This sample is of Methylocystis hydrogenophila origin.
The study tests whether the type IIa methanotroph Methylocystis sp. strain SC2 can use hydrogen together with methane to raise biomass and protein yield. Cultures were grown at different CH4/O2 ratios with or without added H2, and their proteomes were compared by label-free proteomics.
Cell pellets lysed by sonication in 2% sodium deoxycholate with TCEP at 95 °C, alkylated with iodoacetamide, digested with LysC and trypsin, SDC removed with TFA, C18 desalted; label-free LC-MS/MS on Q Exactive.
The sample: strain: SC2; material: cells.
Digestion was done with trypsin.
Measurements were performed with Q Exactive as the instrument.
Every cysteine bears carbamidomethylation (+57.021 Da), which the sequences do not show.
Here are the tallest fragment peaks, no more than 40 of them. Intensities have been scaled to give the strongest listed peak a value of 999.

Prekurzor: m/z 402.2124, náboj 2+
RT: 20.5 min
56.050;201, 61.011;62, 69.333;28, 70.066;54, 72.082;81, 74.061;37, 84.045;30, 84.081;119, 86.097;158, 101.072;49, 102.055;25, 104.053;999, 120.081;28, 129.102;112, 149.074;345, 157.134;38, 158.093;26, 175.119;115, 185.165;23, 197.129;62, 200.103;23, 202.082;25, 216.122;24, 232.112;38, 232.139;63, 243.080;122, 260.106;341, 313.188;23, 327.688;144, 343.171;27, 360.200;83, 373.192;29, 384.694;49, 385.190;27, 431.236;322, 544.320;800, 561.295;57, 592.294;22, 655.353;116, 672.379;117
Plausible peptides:
  MQLAQGR (0.99)
Molecular formula: C32H58N12O10S; Error: -2.1 ppm; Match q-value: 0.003; Measured neutral mass: 802.410 Da
Fragment assignments: y1 = 175.119, y2 = 232.139, y3 = 360.200, y4 = 431.236, y4^2+ = 216.122, y5 = 544.320, y6 = 672.379, b2 = 260.106, b3 = 373.192, y1-17 = 158.093, y3-17 = 343.171, y6-17 = 655.353, b2-17 = 243.080, a2 = 232.112, int. AQ = 200.103, int. QLA = 313.188, imm Q-17 = 84.045, imm L/I = 86.097, imm Q = 101.072, imm M = 104.053